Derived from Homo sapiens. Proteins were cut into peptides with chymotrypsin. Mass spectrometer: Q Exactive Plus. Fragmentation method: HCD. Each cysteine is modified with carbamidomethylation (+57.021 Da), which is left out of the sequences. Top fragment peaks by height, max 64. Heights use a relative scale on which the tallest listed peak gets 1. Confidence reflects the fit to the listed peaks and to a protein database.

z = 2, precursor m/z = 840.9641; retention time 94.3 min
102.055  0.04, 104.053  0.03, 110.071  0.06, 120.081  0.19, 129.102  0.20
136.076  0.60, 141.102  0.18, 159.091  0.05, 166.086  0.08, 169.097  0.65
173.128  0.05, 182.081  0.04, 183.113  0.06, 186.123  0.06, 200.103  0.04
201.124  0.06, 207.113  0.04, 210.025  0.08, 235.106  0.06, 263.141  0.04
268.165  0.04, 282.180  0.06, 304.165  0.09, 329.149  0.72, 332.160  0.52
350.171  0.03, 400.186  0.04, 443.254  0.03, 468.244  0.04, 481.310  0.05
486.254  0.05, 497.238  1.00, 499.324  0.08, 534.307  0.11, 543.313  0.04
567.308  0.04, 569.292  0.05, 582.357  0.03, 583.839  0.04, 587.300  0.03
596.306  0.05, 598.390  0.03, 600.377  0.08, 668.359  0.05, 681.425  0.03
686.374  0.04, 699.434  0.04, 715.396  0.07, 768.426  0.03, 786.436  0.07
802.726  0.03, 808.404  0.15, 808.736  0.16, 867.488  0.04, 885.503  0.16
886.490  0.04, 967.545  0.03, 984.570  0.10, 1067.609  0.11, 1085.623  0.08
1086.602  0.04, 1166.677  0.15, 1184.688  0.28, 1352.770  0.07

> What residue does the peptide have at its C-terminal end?
F, phenylalanine.

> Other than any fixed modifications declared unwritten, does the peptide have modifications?
Reportable modification: yes; deamidation on N7.

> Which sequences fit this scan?
1) LGKTVTN[Deamidated]AVVTVPAYF (0.99)

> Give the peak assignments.
120.08: imm F | 136.08: imm Y | 141.10: int PA-CO | 166.09: y1 | 169.10: int PA | 173.13: int TV-CO | 183.11: int TV-H2O | 186.12: int GK | 201.12: int TV | 207.11: int AY-CO | 235.11: int AY | 268.17: int VPA | 282.18: b3-NH3 | 329.15: y2 | 332.16: int PAY | 400.19: y3 | 443.25: b9++ | 481.31: b5-H2O | 497.24: y4 | 499.32: b5 | 534.31: b11-H2O++ | 543.31: b11++ | 582.36: b6-H2O | 583.84: b12-H2O++ | 596.31: y5 | 715.40: b7 | 768.43: b8-H2O | 786.44: b8 | 867.49: b9-H2O | 885.50: b9 | 967.55: b10-NH3 | 984.57: b10 | 1067.61: b11-H2O | 1085.62: b11 | 1166.68: b12-H2O | 1184.69: b12 | 1352.77: b14